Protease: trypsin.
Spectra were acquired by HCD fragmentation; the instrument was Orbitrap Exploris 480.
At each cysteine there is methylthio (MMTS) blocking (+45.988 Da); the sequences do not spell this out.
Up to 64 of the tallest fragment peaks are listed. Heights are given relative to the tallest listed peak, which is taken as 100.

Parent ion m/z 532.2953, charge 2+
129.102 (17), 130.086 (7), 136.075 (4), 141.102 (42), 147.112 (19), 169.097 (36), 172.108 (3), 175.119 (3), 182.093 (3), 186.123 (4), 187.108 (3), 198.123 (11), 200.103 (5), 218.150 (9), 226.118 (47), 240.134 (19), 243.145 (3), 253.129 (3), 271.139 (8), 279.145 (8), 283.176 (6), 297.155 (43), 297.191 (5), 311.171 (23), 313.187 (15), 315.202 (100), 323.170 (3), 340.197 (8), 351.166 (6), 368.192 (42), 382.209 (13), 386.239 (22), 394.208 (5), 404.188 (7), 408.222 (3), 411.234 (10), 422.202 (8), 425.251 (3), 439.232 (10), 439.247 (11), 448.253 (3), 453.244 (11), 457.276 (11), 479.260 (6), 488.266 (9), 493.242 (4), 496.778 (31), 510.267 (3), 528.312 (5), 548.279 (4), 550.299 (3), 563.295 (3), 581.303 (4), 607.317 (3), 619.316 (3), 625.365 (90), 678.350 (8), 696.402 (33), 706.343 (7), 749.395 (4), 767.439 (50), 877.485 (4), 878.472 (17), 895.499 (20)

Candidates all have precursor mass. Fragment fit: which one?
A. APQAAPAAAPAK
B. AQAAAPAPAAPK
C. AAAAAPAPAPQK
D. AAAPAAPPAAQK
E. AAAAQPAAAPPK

The answer is APQAAPAAAPAK, option A. Count of matched b and y ions: 20 for A, 10 for B, 3 for C, 6 for D and 4 for E.

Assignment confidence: very strong, 99%
Peak labels: y1 at 147.112, y2 at 218.150, y3 at 315.202, y4 at 386.239, y5 at 457.276, y6 at 528.312, y7 at 625.365, y7^2 at 313.187, y8 at 696.402, y9 at 767.439, y10 at 895.499, y10^2 at 448.253, y11^2 at 496.778, b2 at 169.097, b3 at 297.155, b4 at 368.192, b5 at 439.232, b7 at 607.317, b8 at 678.350, b9 at 749.395, y1-H2O at 129.102, y1-NH3 at 130.086, y3-H2O at 297.191, y10-NH3 at 878.472, y11-NH3^2 at 488.266, b3-H2O at 279.145, b4-NH3 at 351.166, b5-NH3 at 422.202, a2 at 141.102, a4 at 340.197, a5 at 411.234, int QA-CO at 172.108, int PQ-CO at 198.123, int QA at 200.103, int PQ at 226.118, int AAP at 240.134, int QAA at 271.139, int AAPA at 311.171, int PAAAP at 408.222, int PAAAPA at 479.260